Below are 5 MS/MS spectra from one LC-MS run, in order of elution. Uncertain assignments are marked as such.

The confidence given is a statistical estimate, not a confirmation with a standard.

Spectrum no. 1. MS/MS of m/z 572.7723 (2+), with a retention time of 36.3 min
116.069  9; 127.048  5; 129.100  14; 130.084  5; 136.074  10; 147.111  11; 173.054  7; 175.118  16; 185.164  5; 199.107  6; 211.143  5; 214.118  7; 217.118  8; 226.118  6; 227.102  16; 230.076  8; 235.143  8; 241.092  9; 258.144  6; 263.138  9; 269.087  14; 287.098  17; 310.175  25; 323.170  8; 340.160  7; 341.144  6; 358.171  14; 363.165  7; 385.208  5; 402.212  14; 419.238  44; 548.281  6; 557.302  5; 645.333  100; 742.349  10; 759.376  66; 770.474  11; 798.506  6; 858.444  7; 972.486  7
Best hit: GN(deam)GGVNPEPFR
Conf.: confident, 99%
Error: -0.7 ppm; Intensity explained: 65%; Backbone bonds with an ion: 8 of 10; Order not shown by the fragments: G1-N2, P9-F10
Ion assignments:
m/z 173.054: b2
m/z 175.118: y1
m/z 199.107: int(PE-CO)
m/z 214.118: int(VN)
m/z 227.102: int(PE)
m/z 230.076: b3
m/z 269.087: b4-H2O
m/z 287.098: b4
m/z 323.170: y5^2
m/z 341.144: int(NPE)
m/z 402.212: y3-NH3
m/z 419.238: y3
m/z 548.281: y4
m/z 645.333: y5
m/z 742.349: y6-NH3
m/z 759.376: y6
m/z 858.444: y7
m/z 972.486: y9

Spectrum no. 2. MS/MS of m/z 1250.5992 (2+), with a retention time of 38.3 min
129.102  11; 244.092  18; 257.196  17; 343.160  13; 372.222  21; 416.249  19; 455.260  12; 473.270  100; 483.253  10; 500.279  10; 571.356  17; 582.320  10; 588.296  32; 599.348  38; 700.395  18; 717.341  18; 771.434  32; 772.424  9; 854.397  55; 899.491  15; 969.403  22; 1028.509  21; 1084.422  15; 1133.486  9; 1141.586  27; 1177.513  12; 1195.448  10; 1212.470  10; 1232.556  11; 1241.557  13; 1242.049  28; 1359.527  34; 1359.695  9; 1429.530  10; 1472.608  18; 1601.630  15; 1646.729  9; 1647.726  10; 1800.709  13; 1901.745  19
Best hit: KKDQVTAQEIFQDN(deam)HEDGPTAK
Conf.: likely, 80%
Lower-ranked matches: KKDQVTAQEIFQ(deam)DNHEDGPTAK (unlikely, 15%)
Positional isomers that this scan does not fully resolve.
Ion assignments, taking the likeliest candidate:
m/z 129.102: y1-H2O
m/z 244.092: int(DQ)
m/z 257.196: b2
m/z 343.160: int(DQV)
m/z 372.222: b3
m/z 416.249: y4
m/z 455.260: y5-H2O
m/z 473.270: y5
m/z 483.253: b4-NH3
m/z 500.279: b4
m/z 571.356: a5
m/z 582.320: b5-NH3
m/z 588.296: y6
m/z 599.348: b5
m/z 700.395: b6
m/z 717.341: y7
m/z 771.434: b7
m/z 854.397: y8
m/z 899.491: b8

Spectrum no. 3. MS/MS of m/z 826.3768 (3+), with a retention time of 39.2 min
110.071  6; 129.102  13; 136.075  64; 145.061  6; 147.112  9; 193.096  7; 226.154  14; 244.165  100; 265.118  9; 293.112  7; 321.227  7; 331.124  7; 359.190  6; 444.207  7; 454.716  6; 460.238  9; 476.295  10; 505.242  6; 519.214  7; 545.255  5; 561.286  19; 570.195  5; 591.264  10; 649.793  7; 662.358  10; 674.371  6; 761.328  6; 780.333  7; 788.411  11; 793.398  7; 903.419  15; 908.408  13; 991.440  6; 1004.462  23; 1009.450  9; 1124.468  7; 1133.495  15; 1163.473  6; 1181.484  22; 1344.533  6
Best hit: KPLHADMDTN(deam)GYETDNLTTDPK
Conf.: confident, 98%
Error: +0.9 ppm; Intensity explained: 66%; Backbone bonds with an ion: 14 of 21; Order not shown by the fragments: K1-P2, L3-H4, A5-D6, N10-G11, Y12-D15
Ion assignments:
m/z 110.071: imm H
m/z 129.102: y1-H2O
m/z 136.075: imm Y
m/z 147.112: y1
m/z 226.154: b2
m/z 244.165: y2
m/z 265.118: int(YE-CO)
m/z 293.112: int(YE)
m/z 321.227: b3-H2O
m/z 331.124: int(TDN)
m/z 359.190: y3
m/z 444.207: int(TDNL)
m/z 454.716: b8^2
m/z 460.238: y4
m/z 476.295: b4
m/z 505.242: b9^2
m/z 561.286: y5
m/z 591.264: b11^2
m/z 662.358: b6
m/z 674.371: y6
m/z 788.411: y7
m/z 793.398: b7

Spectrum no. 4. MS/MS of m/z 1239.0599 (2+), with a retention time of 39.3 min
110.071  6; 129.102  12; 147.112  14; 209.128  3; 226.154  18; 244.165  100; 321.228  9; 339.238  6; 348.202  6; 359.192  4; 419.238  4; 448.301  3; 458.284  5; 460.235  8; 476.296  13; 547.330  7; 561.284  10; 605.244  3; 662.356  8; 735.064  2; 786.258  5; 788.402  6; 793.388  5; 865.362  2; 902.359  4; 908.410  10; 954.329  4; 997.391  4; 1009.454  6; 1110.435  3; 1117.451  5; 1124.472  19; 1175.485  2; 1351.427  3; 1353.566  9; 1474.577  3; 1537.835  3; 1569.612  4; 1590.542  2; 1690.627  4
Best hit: KPLHADMDTN(deam)GYETDNLTTDPK
Conf.: probable, 95%
Error: -0.5 ppm; Intensity explained: 73%; Backbone bonds with an ion: 12 of 21; Order not shown by the fragments: K1-P2, D8-D15, N16-L17
Ion assignments:
m/z 110.071: imm H
m/z 129.102: y1-H2O
m/z 147.112: y1
m/z 209.128: b2-NH3
m/z 226.154: b2
m/z 244.165: y2
m/z 321.228: b3-H2O
m/z 339.238: b3
m/z 348.202: int(PLH)
m/z 359.192: y3
m/z 419.238: int(PLHA)
m/z 448.301: a4
m/z 458.284: b4-H2O
m/z 460.235: y4
m/z 476.296: b4
m/z 547.330: b5
m/z 561.284: y5
m/z 662.356: b6
m/z 788.402: y7
m/z 793.388: b7
m/z 1009.454: b18^2

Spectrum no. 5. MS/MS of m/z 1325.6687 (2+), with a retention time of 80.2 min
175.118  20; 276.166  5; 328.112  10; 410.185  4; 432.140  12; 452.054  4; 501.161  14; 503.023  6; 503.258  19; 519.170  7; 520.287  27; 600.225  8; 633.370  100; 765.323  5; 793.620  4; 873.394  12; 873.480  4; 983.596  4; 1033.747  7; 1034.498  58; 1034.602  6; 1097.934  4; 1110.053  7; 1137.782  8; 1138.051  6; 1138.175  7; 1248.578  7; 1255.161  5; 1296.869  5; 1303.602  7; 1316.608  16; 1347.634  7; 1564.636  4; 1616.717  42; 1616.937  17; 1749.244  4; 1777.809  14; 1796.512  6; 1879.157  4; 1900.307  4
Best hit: (ac)-MEESVVRPSVFVVDGQTDIPFTR
Conf.: probable, 90%
Error: +4.5 ppm; Intensity explained: 41%; Backbone bonds with an ion: 6 of 22; Order not shown by the fragments: M1-E3, V5-D18, P20-F21
Ion assignments:
m/z 175.118: y1
m/z 276.166: y2
m/z 432.140: b3
m/z 501.161: b4-H2O
m/z 503.258: y4-NH3
m/z 519.170: b4
m/z 520.287: y4
m/z 600.225: b5-H2O
m/z 633.370: y5

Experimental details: Source organism: Homo sapiens. Recorded for this sample: clinical group: histologically normal; time: adult; material: CD8+ T cells; extract: basic reversed-phase peptide fractionation; method: basic reversed-phase fractionation, LTQ Orbitrap Elite; fraction: 20. For digestion, trypsin was used. Acquired with HCD fragmentation.